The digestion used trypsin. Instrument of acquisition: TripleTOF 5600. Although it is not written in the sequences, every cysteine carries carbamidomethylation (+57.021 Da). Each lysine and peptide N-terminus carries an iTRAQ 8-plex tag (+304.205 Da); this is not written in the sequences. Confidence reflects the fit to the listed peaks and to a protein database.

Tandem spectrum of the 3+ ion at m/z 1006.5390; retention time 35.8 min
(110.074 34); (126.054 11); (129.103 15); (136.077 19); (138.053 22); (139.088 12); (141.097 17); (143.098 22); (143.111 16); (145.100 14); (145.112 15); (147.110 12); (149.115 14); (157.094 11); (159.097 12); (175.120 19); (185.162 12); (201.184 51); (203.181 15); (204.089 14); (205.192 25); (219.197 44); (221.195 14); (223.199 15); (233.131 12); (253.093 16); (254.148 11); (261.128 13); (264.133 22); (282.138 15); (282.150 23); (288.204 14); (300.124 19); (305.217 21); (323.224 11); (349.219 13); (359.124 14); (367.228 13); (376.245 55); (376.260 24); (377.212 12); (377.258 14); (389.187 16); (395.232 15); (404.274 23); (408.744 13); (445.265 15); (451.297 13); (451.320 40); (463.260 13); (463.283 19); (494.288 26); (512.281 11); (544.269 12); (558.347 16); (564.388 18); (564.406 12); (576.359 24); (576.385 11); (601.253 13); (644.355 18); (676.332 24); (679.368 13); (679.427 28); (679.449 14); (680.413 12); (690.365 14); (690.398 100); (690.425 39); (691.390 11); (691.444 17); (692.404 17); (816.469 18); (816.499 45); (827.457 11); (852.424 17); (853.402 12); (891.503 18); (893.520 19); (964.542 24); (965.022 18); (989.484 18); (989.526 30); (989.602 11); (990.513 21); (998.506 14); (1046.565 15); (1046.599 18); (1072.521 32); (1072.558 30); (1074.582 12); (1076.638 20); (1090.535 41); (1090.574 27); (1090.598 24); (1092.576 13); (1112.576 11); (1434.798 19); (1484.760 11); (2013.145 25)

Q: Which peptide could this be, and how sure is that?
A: ASLNPSDTPPSIVNEDFLHDLK
Probability correct: 99%

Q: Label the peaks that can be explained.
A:
mz,ion
451.320,y1
564.406,y2
679.427,y3
816.499,y4
408.744,y4++
1076.638,y6
964.542,y14++
1072.558,y16++
376.245,b1
463.283,b2
576.359,b3
690.398,b4
989.526,b7
1090.574,b8
445.265,b2-H2O
558.347,b3-H2O
395.232,int PPSI
110.074,imm. H

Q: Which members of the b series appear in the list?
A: b1, b2, b3, b4, b7 and b8.

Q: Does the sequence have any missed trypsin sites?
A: None present.

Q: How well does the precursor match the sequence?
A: Compared with the calculated m/z (1006.5395), the error amounts to -0.5 ppm.

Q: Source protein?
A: Alkylglycerone-phosphate synthase (AGPS, A0ABI7ZJ06), residues 205 to 226.